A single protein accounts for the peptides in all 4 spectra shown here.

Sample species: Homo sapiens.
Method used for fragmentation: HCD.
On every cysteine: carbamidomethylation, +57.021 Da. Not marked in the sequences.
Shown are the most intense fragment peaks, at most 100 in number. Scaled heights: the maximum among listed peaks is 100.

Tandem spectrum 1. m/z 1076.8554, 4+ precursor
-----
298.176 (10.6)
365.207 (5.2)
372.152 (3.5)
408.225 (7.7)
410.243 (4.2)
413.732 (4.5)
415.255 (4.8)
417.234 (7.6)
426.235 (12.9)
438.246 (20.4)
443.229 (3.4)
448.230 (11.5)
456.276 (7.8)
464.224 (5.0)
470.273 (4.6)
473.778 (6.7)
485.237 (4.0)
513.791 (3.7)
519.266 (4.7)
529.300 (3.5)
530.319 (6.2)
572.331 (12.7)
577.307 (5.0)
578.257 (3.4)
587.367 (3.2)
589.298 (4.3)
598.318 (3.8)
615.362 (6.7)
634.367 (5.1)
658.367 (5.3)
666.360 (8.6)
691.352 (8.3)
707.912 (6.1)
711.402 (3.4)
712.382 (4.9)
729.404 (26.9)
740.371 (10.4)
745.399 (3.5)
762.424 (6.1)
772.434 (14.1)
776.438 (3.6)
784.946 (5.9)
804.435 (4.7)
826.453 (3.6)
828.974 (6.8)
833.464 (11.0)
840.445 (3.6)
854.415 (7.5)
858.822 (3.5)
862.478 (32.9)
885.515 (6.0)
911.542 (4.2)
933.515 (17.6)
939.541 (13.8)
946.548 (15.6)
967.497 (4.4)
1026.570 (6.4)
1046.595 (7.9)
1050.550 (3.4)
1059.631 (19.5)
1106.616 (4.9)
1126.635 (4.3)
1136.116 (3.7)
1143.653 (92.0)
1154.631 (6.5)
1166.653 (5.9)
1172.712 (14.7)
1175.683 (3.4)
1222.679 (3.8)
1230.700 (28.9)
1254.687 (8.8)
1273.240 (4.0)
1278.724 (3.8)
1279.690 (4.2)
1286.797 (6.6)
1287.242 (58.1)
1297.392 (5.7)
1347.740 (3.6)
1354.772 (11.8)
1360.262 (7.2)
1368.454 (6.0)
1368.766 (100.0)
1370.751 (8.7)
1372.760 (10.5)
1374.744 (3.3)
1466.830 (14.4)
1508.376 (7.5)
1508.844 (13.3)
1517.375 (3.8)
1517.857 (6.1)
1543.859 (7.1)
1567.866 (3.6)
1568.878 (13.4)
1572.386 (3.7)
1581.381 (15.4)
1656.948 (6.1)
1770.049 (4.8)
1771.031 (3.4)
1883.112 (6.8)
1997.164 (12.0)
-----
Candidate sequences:
  (-17.03)-QRAVPVQALLLNQELLLNPTHQIYPVTQPLAPVHNPISV: 0.99
Interpreted peaks: {"int PVT": 298.176, "int NQE": 372.152, "b8-H2O 2+": 408.225, "int QPLA": 410.243, "y4": 415.255, "b8 2+": 417.234, "int LNPT": 426.235, "b4": 438.246, "int PVHN": 448.230, "int PTHQ": 464.224, "b9 2+": 473.778, "int LNQE": 485.237, "y5": 529.300, "b10 2+": 530.319, "y11 2+": 572.331, "int PTHQI": 577.307, "int PLAPVH": 615.362, "b6": 634.367, "int PVHNPI": 658.367, "y6": 666.360, "b13 2+": 707.912, "int PTHQIY": 740.371, "b7-NH3": 745.399, "b7": 762.424, "b14 2+": 772.434, "y15-NH3 2+": 776.438, "y15 2+": 784.946, "b15 2+": 828.974, "b8": 833.464, "y8": 862.478, "b16 2+": 885.515, "y9": 933.515, "b9": 946.548, "y10": 1046.595, "b10": 1059.631, "y11-NH3": 1126.635, "y11": 1143.653, "y21 2+": 1154.631, "b21 2+": 1166.653, "b11": 1172.712, "b22 2+": 1230.700, "y12-NH3": 1254.687, "b23-NH3 2+": 1278.724, "b23 2+": 1287.242, "b35 3+": 1297.392, "b24-NH3 2+": 1360.262, "b24 2+": 1368.766, "y13": 1372.760, "b26 2+": 1466.830, "b27-NH3 2+": 1508.844, "b14": 1543.859, "y15": 1568.878, "b28-H2O 2+": 1572.386, "b28 2+": 1581.381, "b15": 1656.948, "b16": 1770.049, "b17": 1883.112, "b18": 1997.164}

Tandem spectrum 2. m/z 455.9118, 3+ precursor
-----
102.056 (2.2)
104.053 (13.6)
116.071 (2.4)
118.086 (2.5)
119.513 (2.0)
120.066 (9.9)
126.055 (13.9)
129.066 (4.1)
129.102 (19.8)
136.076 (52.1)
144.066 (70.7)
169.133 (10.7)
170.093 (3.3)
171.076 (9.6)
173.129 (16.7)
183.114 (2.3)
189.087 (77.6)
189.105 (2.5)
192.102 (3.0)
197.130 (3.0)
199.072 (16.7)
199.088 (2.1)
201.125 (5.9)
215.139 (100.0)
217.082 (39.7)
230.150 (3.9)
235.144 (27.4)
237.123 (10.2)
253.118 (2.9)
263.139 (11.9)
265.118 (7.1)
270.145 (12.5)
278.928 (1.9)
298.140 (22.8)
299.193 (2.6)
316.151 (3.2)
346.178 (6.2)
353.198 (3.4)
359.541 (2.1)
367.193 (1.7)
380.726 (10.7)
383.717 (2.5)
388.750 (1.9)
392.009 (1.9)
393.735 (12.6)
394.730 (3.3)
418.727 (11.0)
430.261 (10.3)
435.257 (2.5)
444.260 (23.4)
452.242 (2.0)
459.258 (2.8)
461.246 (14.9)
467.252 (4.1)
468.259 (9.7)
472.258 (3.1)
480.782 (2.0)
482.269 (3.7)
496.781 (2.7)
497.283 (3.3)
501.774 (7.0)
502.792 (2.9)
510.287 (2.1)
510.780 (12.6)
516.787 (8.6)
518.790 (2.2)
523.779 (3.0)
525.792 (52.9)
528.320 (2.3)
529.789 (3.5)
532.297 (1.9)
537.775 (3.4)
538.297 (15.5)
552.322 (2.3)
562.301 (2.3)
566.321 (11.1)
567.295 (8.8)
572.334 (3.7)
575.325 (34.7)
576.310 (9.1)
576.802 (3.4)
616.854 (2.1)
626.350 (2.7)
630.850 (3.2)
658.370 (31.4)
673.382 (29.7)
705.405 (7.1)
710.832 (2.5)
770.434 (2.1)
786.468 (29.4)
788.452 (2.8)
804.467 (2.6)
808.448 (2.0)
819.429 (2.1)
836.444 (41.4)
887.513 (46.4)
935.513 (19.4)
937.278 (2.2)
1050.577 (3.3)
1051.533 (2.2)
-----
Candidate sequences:
  DTVYTKGRVMPV: 0.99
Interpreted peaks: {"immonium M": 104.053, "y1": 118.086, "immonium Y": 136.076, "int TV-CO": 173.129, "int TV-H2O": 183.114, "a2": 189.087, "y2-H2O": 197.130, "b2-H2O": 199.072, "int TV": 201.125, "y2": 215.139, "b2": 217.082, "int TK": 230.150, "int VY-CO": 235.144, "int YT-CO": 237.123, "int VY": 263.139, "int YT": 265.118, "b3-H2O": 298.140, "b3": 316.151, "y3": 346.178, "y7 2+": 393.735, "y8-H2O 2+": 435.257, "y8 2+": 444.260, "b8-H2O 2+": 452.242, "b8 2+": 461.246, "b9-H2O 2+": 501.774, "b9 2+": 510.780, "y9-H2O 2+": 516.787, "y9 2+": 525.792, "y10-H2O 2+": 566.321, "b10-H2O 2+": 567.295, "y10 2+": 575.325, "y6": 658.370, "y7": 786.468, "y8": 887.513, "y9": 1050.577}

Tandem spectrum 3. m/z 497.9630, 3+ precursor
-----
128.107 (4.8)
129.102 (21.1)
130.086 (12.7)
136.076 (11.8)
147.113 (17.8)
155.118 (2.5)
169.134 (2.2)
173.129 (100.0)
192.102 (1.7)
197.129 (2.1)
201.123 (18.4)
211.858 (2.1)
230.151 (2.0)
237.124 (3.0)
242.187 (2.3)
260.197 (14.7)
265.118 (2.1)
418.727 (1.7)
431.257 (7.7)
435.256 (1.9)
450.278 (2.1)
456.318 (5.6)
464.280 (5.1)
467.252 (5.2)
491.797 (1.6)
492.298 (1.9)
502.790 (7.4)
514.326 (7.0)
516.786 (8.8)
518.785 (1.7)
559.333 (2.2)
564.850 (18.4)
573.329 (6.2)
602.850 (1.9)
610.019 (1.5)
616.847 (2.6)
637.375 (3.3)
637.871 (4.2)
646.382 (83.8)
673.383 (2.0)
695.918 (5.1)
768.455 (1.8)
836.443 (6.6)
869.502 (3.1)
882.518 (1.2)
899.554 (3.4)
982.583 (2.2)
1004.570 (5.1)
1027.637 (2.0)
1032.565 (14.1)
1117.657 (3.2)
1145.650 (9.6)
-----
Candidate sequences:
  TVYTKGRVMPVLK: 0.99
Interpreted peaks: {"y1-H2O": 129.102, "y1-NH3": 130.086, "immonium Y": 136.076, "y1": 147.113, "int PV-CO": 169.134, "a2": 173.129, "int PV": 197.129, "b2": 201.123, "int TK": 230.151, "int YT-CO": 237.124, "y2-H2O": 242.187, "y2": 260.197, "int YT": 265.118, "y11 3+": 431.257, "y8 2+": 450.278, "y4": 456.318, "y12 3+": 464.280, "y9 2+": 514.326, "b9 2+": 518.785, "y10 2+": 564.850, "b11 2+": 616.847, "y11-H2O 2+": 637.375, "y11-NH3 2+": 637.871, "y11 2+": 646.382, "b12 2+": 673.383, "y12 2+": 695.918, "y8-NH3": 882.518, "y8": 899.554, "y9": 1027.637}

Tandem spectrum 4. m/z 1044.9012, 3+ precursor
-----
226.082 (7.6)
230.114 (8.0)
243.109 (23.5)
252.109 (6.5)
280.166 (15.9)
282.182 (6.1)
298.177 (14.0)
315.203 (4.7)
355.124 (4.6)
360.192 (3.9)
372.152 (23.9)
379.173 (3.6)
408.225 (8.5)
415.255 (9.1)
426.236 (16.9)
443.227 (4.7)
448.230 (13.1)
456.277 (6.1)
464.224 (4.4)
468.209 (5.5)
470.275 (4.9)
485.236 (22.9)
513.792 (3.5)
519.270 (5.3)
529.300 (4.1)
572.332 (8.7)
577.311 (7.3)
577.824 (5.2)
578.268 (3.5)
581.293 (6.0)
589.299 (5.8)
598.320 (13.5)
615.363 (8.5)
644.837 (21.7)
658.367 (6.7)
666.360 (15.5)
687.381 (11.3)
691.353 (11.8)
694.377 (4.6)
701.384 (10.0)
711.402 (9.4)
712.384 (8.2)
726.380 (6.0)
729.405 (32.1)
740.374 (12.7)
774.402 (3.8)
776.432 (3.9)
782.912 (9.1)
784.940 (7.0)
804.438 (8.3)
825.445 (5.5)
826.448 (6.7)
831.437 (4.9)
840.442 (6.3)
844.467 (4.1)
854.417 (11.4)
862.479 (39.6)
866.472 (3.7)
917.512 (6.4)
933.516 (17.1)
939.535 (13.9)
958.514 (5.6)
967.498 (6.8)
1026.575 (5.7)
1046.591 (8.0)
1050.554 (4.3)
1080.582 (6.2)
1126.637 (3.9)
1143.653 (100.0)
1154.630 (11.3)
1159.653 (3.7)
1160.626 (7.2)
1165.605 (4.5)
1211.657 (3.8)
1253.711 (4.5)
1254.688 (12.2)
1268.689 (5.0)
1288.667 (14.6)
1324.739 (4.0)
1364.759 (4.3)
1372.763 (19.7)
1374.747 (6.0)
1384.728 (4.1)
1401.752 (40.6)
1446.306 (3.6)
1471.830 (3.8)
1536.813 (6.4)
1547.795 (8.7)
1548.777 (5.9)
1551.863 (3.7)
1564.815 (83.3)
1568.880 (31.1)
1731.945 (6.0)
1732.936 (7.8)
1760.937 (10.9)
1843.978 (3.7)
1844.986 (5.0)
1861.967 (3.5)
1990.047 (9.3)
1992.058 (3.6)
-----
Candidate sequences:
  NQELLLNPTHQIYPVTQPLAPVHNPISV: 0.99
Interpreted peaks: {"b2-NH3": 226.082, "int TQ": 230.114, "b2": 243.109, "int HN": 252.109, "int PVT-H2O": 280.166, "int PLA": 282.182, "int PVT": 298.177, "b3-NH3": 355.124, "int YPV": 360.192, "b3": 372.152, "y4": 415.255, "int LNPT": 426.236, "int PVHN": 448.230, "int PTHQ": 464.224, "b4-NH3": 468.209, "b4": 485.236, "y5": 529.300, "y11 2+": 572.332, "int PTHQI": 577.311, "b5-NH3": 581.293, "b5": 598.320, "int PLAPVH": 615.363, "b11 2+": 644.837, "int PVHNPI": 658.367, "y6": 666.360, "b6-NH3": 694.377, "b12 2+": 701.384, "b6": 711.402, "int PTHQIY": 740.374, "b13-NH3 2+": 774.402, "y15-NH3 2+": 776.432, "b13 2+": 782.912, "y15 2+": 784.940, "b7": 825.445, "b14 2+": 831.437, "y8-H2O": 844.467, "y8": 862.479, "y16 2+": 866.472, "y9": 933.516, "y10": 1046.591, "y11-NH3": 1126.637, "y11": 1143.653, "y21 2+": 1154.630, "y22 2+": 1211.657, "y12-H2O": 1253.711, "y12-NH3": 1254.688, "b11": 1288.667, "y24 2+": 1324.739, "y13": 1372.763, "b12-NH3": 1384.728, "b12": 1401.752, "y14": 1471.830, "a13": 1536.813, "b13-NH3": 1547.795, "y15-NH3": 1551.863, "b13": 1564.815, "y15": 1568.880, "y16": 1731.945, "a15": 1732.936, "b15": 1760.937, "b16-H2O": 1843.978, "b16-H2O isotope": 1844.986, "b16": 1861.967, "b17": 1990.047}

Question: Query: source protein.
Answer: Beta-casein (CSN2, P05814).

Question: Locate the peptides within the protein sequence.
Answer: DTVYTKGRVMPV (106-117), TVYTKGRVMPVLK (107-119), QRAVPVQALLLNQELLLNPTHQIYPVTQPLAPVHNPISV (188-226), NQELLLNPTHQIYPVTQPLAPVHNPISV (199-226).

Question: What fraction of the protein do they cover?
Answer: 53 out of 226 residues (23%).